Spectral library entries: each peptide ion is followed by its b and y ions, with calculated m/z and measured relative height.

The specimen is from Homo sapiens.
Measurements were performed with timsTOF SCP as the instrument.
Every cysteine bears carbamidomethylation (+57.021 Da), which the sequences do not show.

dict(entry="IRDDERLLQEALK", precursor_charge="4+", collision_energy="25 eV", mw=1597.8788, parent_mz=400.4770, peaks={331.234: (57, "y3"), 393.199: (54, "b6(2+)"), 449.741: (84, "b7(2+)"), 500.246: (59, "b4"), 506.283: (100, "b8(2+)"), 588.335: (25, "y5"), 629.289: (55, "b5")})

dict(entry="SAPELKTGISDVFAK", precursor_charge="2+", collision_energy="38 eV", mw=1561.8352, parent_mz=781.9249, peaks={365.218: (75, "y3"), 385.172: (75, "b4"), 464.287: (58, "y4"), 498.256: (71, "b5"), 579.314: (69, "y5"), 784.420: (7, "b8"), 836.451: (100, "y8"), 937.499: (75, "y9"), 1065.594: (61, "y10"), 1198.631: (46, "b12")})

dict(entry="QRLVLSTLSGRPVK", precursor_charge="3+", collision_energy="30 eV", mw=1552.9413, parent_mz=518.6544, peaks={378.740: (100, "y7(2+)"), 497.319: (35, "b4"), 556.357: (51, "y5"), 610.404: (33, "b5"), 643.389: (36, "y6"), 697.436: (9, "b6"), 756.473: (34, "y7"), 798.483: (35, "b7")})

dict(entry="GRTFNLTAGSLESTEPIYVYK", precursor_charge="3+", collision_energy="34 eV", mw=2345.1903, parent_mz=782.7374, peaks={310.176: (76, "y2"), 395.714: (66, "b7(2+)"), 409.245: (68, "y3"), 431.233: (66, "b8(2+)"), 459.743: (73, "b9(2+)"), 462.246: (73, "b4"), 503.259: (89, "b10(2+)"), 550.287: (76, "y9(2+)"), 559.801: (53, "b11(2+)"), 572.308: (77, "y4"), 576.289: (46, "b5"), 624.323: (100, "b12(2+)"), 667.839: (79, "b13(2+)"), 689.373: (28, "b6"), 782.445: (98, "y6"), 782.884: (30, "b15(2+)"), 790.421: (54, "b7"), 829.420: (15, "y15(2+)"), 831.410: (95, "b16(2+)"), 861.458: (57, "b8"), 887.952: (89, "b17(2+)"), 911.487: (45, "y7"), 918.479: (46, "b9"), 1005.511: (28, "b10"), 1012.535: (23, "y8"), 1019.018: (61, "b19(2+)"), 1099.567: (36, "y9"), 1100.550: (41, "b20(2+)"), 1228.610: (61, "y10"), 1247.638: (46, "b12")})

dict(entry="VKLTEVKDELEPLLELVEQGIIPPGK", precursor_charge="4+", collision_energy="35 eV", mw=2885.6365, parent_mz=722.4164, peaks={301.187: (85, "y3"), 398.240: (67, "y4"), 442.302: (63, "b4"), 511.324: (50, "y5"), 670.413: (22, "b6"), 681.429: (41, "y7"), 691.382: (61, "b12(2+)"), 809.488: (68, "y8"), 868.988: (54, "b15(2+)"), 938.531: (39, "y9"), 975.064: (100, "b17(2+)"), 1039.585: (59, "b18(2+)")})

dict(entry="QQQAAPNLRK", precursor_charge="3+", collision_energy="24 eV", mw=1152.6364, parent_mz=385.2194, peaks={314.200: (94, "y5(2+)"), 349.719: (59, "y6(2+)"), 385.183: (62, "b3"), 416.298: (64, "y3"), 456.220: (55, "b4"), 504.273: (100, "b9(2+)"), 527.257: (27, "b5"), 530.341: (67, "y4"), 627.394: (41, "y5"), 769.468: (27, "y7")})

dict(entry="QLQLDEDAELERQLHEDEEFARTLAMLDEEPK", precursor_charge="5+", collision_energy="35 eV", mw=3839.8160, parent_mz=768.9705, peaks={242.150: (57, "b2"), 365.685: (100, "y6(2+)"), 370.208: (7, "b3"), 373.208: (25, "y3"), 483.293: (37, "b4"), 502.251: (67, "y4"), 932.439: (59, "y8"), 1080.499: (30, "y18(2+)"), 1464.706: (7, "y24(2+)")})

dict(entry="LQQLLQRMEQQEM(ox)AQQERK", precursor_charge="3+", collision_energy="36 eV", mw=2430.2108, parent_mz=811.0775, peaks={303.214: (93, "y2"), 370.208: (68, "b3"), 432.257: (100, "y3"), 518.248: (87, "y8(2+)"), 560.315: (72, "y4"), 596.377: (62, "b5"), 688.374: (59, "y5"), 759.411: (59, "y6"), 880.536: (59, "b7"), 906.446: (22, "y7"), 1035.489: (43, "y8"), 1095.541: (59, "y17(2+)")})

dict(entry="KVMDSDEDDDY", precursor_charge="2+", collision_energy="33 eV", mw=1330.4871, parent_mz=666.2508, peaks={297.108: (89, "y2"), 359.211: (49, "b3"), 474.238: (55, "b4"), 527.162: (53, "y4"), 561.270: (29, "b5"), 676.297: (52, "b6"), 805.340: (55, "b7"), 920.367: (100, "b8"), 1035.394: (55, "b9"), 1150.421: (30, "b10")})

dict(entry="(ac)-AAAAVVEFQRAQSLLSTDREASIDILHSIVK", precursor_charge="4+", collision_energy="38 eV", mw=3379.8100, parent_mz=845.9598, peaks={256.129: (41, "b3"), 327.166: (100, "b4"), 426.235: (31, "b5"), 525.303: (26, "b6"), 740.928: (9, "y13(2+)"), 801.414: (28, "b8"), 949.023: (50, "y17(2+)")})

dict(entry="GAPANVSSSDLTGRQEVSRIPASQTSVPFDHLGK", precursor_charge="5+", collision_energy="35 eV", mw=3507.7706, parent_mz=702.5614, peaks={285.156: (34, "y5(2+)"), 407.216: (100, "y7(2+)"), 411.199: (32, "b5"), 454.277: (38, "y4"), 456.751: (27, "y8(2+)"), 569.304: (3, "y5"), 716.373: (44, "y6"), 813.425: (34, "y7"), 912.494: (22, "y8"), 999.526: (33, "y9"), 1100.573: (4, "y10")})

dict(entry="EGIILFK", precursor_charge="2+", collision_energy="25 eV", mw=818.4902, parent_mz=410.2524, peaks={294.181: (41, "y2"), 300.155: (26, "b3"), 407.265: (100, "y3"), 520.349: (88, "y4"), 633.433: (33, "y5"), 690.455: (34, "y6")})